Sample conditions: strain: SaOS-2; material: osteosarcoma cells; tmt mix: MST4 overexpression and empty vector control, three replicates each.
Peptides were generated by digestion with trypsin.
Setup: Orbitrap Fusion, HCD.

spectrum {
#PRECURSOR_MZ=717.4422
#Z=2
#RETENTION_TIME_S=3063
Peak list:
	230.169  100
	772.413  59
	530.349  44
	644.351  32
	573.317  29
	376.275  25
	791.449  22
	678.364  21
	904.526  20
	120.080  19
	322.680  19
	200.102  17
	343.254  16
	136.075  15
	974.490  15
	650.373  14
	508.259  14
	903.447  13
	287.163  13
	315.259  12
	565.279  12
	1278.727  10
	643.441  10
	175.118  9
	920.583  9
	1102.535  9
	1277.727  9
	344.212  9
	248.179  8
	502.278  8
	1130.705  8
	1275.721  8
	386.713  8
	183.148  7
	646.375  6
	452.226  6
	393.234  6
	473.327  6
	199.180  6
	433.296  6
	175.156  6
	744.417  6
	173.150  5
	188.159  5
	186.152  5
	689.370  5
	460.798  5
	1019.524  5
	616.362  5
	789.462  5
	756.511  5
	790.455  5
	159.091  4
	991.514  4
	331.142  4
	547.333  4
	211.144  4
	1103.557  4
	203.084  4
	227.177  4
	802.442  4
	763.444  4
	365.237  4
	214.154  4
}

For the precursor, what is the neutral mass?
By the relation M = (m/z − 1.00728) × 2, M is 1432.870 Da.

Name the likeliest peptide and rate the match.
[TMT6plex]-YDGIILPGK[TMT6plex] (confident, 99%)

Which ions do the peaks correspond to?
376.28 y1+, 433.30 y2+, 530.35 y3+, 756.51 y5+, 393.23 b1+, 508.26 b2+, 565.28 b3+, 678.36 b4+, 791.45 b5+, 904.53 b6+, 365.24 a1+, 650.37 a4+, 136.08 immonium Y, 230.17 intact tag

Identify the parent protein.
Large ribosomal subunit protein uL5 (RPL11, P62913), residues 170 to 178.

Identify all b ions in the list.
b1, b2, b3, b4, b5 and b6.